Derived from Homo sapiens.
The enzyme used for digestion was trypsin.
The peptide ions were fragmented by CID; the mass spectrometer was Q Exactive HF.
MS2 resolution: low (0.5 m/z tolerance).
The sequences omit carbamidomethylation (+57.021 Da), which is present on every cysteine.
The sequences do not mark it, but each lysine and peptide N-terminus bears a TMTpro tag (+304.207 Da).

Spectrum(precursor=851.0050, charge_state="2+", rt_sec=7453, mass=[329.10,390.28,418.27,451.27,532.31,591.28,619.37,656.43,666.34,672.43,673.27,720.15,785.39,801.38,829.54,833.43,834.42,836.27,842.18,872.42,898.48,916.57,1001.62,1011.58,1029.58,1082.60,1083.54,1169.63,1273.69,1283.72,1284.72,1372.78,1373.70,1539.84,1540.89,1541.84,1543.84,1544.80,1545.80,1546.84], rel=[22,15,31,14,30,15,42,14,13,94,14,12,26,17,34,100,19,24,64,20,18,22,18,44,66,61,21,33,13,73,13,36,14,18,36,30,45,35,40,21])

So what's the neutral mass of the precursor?
Evaluating 2 × (m/z − 1.00728) gives 1699.995 Da.

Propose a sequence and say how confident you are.
LNSPLSLPFVPGR [99%]

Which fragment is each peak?
329.10  y3+
390.28  a1+
418.27  b1+
532.31  b2+
591.28  a3+
619.37  b3+
672.43  y6+
673.27  y6+ M+1
785.39  y7+
829.54  b5+
842.18  precursor-H2O++
872.42  y8+
898.48  b6-H2O+
916.57  b6+
1001.62  a7+
1011.58  b7-H2O+
1029.58  b7+
1082.60  y10+
1083.54  y10+ M+1
1169.63  y11+
1273.69  b9+
1283.72  y12+
1284.72  y12+ M+1
1372.78  b10+
1373.70  b10+ M+1

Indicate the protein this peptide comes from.
Opiorphin prepropeptide (OPRPN, Q99935), residues 57 to 69.

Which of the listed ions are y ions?
y3, y6, y7, y8, y10, y11 and y12.